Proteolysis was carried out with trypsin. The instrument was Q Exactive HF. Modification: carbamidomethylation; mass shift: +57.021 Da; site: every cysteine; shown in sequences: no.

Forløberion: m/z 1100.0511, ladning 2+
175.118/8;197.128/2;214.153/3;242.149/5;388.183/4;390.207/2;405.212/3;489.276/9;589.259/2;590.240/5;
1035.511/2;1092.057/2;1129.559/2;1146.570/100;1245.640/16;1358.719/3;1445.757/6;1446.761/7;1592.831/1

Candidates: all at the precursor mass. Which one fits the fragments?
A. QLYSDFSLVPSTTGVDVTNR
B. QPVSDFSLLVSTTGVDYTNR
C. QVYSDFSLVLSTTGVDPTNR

Option A. In terms of matched b and y ions, the counts are 10 for A, 2 for B and 2 for C.

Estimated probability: 0.99
Annotated peaks:
* 1146.570 = y11
* 1245.640 = y12
* 489.276 = y4
* 175.118 = y1
* 1446.761 = y14 M+1
* 1445.757 = y14
* 242.149 = b2
* 590.240 = b5-NH3
* 388.183 = b3-NH3
* 405.212 = b3
* 214.153 = a2
* 1358.719 = y13
* 589.259 = b5-H2O
* 197.128 = internal-VP
* 390.207 = y3
* 1035.511 = b9-H2O
* 1592.831 = y15